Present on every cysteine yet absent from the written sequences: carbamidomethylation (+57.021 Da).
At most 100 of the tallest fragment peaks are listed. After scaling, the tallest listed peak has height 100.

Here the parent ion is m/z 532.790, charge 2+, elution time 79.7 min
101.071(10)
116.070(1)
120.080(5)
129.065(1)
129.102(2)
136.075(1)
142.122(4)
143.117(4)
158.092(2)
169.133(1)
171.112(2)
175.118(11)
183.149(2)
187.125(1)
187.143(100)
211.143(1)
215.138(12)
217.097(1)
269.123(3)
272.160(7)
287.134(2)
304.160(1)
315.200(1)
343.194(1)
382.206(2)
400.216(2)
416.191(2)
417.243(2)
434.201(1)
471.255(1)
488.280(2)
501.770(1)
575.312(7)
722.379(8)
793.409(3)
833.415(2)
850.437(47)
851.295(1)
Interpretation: TIGAFSALER (prob. 0.99)
Modifications: none
Chemical formula: C47H77N13O15
Explained intensity: 90%
Bond coverage: 8 of 9
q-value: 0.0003
Protein: ATP-dependent 6-phosphofructokinase (DASC09_060710, A0AAV5QVX4)
Residues: 354-363
Measured neutral mass: 1063.565 Da
What each peak is: 101.071 is int. GA-CO, 120.080 is immonium F, 129.065 is int. GA, 143.117 is int. IG-CO, 158.092 is y1-NH3+, 171.112 is int. IG, 175.118 is y1+, 187.143 is a2+, 215.138 is b2+, 272.160 is b3+, 287.134 is y2-NH3+, 304.160 is y2+, 315.200 is a4+, 343.194 is b4+, 400.216 is y3-NH3+, 417.243 is y3+, 471.255 is y4-NH3+, 488.280 is y4+, 575.312 is y5+, 722.379 is y6+, 793.409 is y7+, 833.415 is y8-NH3+, 850.437 is y8+

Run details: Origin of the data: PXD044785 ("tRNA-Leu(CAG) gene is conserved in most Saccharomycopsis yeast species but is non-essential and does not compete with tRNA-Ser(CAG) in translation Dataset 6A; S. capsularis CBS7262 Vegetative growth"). The origin of the sample is Saccharomycopsis capsularis. The sample: strain: CBS7262; material: cells; time: vegetative growth, 3 days; medium: YPD agar. The protein sample was treated with trypsin for digestion. Data were collected with HCD fragmentation on Q Exactive.